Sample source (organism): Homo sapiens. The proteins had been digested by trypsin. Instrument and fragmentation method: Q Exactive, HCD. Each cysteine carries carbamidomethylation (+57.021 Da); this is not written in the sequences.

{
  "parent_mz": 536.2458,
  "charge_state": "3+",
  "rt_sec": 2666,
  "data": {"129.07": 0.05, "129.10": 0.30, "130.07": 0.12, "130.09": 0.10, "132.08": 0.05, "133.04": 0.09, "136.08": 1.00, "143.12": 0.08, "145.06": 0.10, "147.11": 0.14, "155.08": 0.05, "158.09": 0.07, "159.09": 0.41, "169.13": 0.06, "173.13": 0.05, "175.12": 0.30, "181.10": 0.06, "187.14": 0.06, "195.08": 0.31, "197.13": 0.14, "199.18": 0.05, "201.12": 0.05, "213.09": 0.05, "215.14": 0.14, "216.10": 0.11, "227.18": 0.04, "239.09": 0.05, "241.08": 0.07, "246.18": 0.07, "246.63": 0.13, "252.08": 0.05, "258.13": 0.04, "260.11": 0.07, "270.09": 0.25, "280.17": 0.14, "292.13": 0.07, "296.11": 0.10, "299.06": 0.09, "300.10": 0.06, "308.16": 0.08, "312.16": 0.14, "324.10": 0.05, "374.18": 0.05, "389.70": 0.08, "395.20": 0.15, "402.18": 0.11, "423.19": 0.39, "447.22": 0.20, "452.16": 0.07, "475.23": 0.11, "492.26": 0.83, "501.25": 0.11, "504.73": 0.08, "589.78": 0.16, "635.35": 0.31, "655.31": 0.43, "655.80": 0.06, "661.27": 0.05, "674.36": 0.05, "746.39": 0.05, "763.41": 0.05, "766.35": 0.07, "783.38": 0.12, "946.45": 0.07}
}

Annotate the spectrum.
internal GA = 129.07 | immonium C(cam) = 133.04 | immonium Y = 136.08 | b2 = 145.06 | internal PG = 155.08 | y1-NH3 = 158.09 | immonium W = 159.09 | y1 = 175.12 | b3 = 216.10 | y4++ = 246.63 | internal AW = 258.13 | internal VC = 260.11 | internal YQ = 292.13 | internal CY-CO = 296.11 | internal CY = 324.10 | y3 = 395.20 | b4 = 402.18 | internal CYQ = 452.16 | y4-NH3 = 475.23 | y4 = 492.26 | b5 = 501.25 | b6 = 661.27 | y6-NH3 = 766.35 | y6 = 783.38 | y7 = 946.45

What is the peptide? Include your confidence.
SGAWVCYQYPGYR [very strong]

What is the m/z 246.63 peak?
That peak, m/z 246.63, is y4++: the last 4 residues (PGYR), charge 2+.

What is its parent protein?
Beta-crystallin A3 (CRYBA1, P05813), residues 165 to 177.